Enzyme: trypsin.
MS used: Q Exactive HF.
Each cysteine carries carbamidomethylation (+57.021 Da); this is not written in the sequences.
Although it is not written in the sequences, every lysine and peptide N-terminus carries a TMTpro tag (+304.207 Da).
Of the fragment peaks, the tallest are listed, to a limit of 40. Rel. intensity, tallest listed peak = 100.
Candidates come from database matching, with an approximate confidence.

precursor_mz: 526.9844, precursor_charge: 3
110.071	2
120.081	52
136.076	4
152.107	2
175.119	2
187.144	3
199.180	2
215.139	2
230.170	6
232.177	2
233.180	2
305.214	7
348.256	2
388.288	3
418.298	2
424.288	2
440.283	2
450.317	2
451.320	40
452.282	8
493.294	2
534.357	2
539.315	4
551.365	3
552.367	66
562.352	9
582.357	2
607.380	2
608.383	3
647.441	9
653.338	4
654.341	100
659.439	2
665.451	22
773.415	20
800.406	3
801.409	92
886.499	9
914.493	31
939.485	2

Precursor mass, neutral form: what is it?
By the relation M = (m/z − 1.00728) × 3, M is 1577.931 Da.

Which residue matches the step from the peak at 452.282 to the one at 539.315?
The interval measures 87.033 and matches serine (S), residue mass 87.032.

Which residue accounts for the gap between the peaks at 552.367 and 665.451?
With a residue mass of 113.084, leucine or isoleucine (L/I) matches the gap of 113.084.

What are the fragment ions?
654.341: b3, 801.409: b4, 552.367: y2, 120.081: imm F, 451.320: y1, 914.493: b5, 665.451: y3, 773.415: a4, 886.499: a5, 647.441: y3-H2O, 452.282: b1, 305.214: intact tag, 539.315: b2, 187.144: LT-CO internal, 534.357: y2-H2O, 215.139: LT internal, 424.288: a1

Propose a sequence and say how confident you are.
1) FSDFLLTK, very high

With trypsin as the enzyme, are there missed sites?
No missed sites.